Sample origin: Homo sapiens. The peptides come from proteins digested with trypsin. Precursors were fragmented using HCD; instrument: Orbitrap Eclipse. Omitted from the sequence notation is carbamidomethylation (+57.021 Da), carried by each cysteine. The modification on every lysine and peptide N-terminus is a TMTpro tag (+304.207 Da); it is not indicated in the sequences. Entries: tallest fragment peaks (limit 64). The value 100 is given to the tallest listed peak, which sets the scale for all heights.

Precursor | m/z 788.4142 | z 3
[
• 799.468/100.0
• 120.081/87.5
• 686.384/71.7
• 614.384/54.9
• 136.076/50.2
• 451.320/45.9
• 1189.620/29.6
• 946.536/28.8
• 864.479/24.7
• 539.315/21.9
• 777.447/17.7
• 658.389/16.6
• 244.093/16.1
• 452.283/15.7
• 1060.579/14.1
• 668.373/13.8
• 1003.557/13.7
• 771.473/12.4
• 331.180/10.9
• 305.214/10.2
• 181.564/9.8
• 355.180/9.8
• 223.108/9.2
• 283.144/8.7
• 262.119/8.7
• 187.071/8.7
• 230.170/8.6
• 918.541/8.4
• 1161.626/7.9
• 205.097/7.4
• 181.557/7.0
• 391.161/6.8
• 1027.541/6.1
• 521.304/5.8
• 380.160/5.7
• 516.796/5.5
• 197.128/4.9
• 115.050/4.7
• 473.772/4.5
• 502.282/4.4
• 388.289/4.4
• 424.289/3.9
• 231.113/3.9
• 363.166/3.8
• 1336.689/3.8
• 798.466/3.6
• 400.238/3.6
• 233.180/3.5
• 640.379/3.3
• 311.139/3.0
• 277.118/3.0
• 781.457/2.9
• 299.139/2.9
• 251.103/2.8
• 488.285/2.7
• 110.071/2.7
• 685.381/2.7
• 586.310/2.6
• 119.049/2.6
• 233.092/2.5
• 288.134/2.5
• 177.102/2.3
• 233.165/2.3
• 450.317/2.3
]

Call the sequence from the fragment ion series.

Neutral precursor mass: 2362.221 Da, from m/z 788.4142 at charge 3+.

y series read C-terminus first; origin at water plus a proton (19.018):
y1 451.320: +432.302 = K(+304.21)
y2 614.384: +163.064 = Y
y3 777.447: +163.063 = Y
y4 864.479: +87.032 = S
y5 1027.541: +163.062 = Y
Last y -> MH+ (whole peptide): 1335.69 = a gap, left open

b ladder, starting at 1.007 for a proton, read from the N-terminus:
b1 452.283: +451.276 = F with the terminal +304.21
b2 539.315: +87.032 = S
b3 686.384: +147.069 = F
b4 799.468: +113.084 = L/I
b5 946.536: +147.068 = F
b6 1003.557: +57.021 = G
b7 1060.579: +57.022 = G
b8 1189.620: +129.041 = E
b9 1336.689: +147.069 = F

FSFLFGGEFYSYYK is the matched peptide, and its calculated mass is 2362.217 Da. Note that the steps do not separate L from I.

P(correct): 99%
Interpreted peaks:
799.468	b(4)
120.081	immonium F
686.384	b(3)
614.384	y(2)
136.076	immonium Y
451.320	y(1)
1189.620	b(8)
946.536	b(5)
864.479	y(4)
539.315	b(2)
777.447	y(3)
658.389	a(3)
244.093	internal GGE
452.283	b(1)
1060.579	b(7)
668.373	b(3)-H2O
1003.557	b(6)
771.473	a(4)
305.214	cleaved tag
223.108	internal YS-CO
283.144	internal FY-CO
262.119	internal FGG
187.071	internal GE
918.541	a(5)
1161.626	a(8)
205.097	internal FG
391.161	internal FGGE
1027.541	y(5)
521.304	b(2)-H2O
115.050	internal GG
424.289	a(1)
1336.689	b(9)
311.139	internal FY
277.118	internal EF
781.457	b(4)-H2O
251.103	internal YS
233.092	internal YS-H2O
177.102	internal FG-CO